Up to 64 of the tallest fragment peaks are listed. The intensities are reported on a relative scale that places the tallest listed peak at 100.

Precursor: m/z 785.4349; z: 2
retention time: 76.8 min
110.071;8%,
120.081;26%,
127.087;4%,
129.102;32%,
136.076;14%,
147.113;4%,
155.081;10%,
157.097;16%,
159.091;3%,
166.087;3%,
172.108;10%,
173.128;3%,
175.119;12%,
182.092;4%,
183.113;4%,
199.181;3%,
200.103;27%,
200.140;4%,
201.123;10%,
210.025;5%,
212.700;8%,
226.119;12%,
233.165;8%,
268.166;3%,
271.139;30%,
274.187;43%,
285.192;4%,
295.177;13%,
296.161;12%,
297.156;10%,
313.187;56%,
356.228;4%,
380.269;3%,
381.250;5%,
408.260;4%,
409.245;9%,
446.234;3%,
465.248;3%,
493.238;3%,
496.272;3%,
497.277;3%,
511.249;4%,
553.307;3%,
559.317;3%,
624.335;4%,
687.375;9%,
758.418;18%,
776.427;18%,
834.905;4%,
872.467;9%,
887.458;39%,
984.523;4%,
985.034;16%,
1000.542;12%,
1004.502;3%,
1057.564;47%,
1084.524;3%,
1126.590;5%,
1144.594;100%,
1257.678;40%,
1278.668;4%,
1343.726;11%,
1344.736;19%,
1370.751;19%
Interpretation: QALISGIEAQLGDVR
Match probability: 99%
Alternatives: none in contention
PTMs: none
Molecular formula: C67H116N20O23
Calculated monoisotopic mass: 1568.8522 Da
Precursor error: +1.9 ppm
Matched intensity: 63%
Source protein: Keratin, type I cytoskeletal 19 (KRT19, P08727)
Taxon: Homo sapiens
Fragment assignments:
110.071;8% none,
120.081;26% none,
127.087;4% none,
129.102;32% none,
136.076;14% none,
147.113;4% none,
155.081;10% none,
157.097;16% none,
159.091;3% none,
166.087;3% none,
172.108;10% a(2),
173.128;3% IS-CO internal,
175.119;12% y(1),
182.092;4% b(2)-H2O,
183.113;4% IS-H2O internal,
199.181;3% none,
200.103;27% b(2),
200.140;4% none,
201.123;10% IS internal,
210.025;5% none,
212.700;8% none,
226.119;12% none,
233.165;8% none,
268.166;3% none,
271.139;30% none,
274.187;43% y(2),
285.192;4% a(3),
295.177;13% b(3)-H2O,
296.161;12% b(3)-NH3,
297.156;10% none,
313.187;56% b(3),
356.228;4% none,
380.269;3% none,
381.250;5% none,
408.260;4% b(4)-H2O,
409.245;9% b(4)-NH3,
446.234;3% y(4),
465.248;3% none,
493.238;3% none,
496.272;3% b(5)-NH3,
497.277;3% none,
511.249;4% none,
553.307;3% none,
559.317;3% y(5),
624.335;4% none,
687.375;9% y(6),
758.418;18% y(7),
776.427;18% p-H2O++,
834.905;4% none,
872.467;9% none,
887.458;39% y(8),
984.523;4% none,
985.034;16% none,
1000.542;12% y(9),
1004.502;3% none,
1057.564;47% y(10),
1084.524;3% none,
1126.590;5% y(11)-H2O,
1144.594;100% y(11),
1257.678;40% y(12),
1278.668;4% b(13)-H2O,
1343.726;11% none,
1344.736;19% none,
1370.751;19% y(13)

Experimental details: Organism: Homo sapiens. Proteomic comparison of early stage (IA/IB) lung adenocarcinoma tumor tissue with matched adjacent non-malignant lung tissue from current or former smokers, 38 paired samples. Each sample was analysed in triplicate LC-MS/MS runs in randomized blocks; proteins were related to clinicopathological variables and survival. The sample: material: lung tissue; clinical group: lung adenocarcinoma tumor; method: nanoLC-MS/MS, Q Exactive Plus, data-dependent, label-free. The fragments were produced by HCD.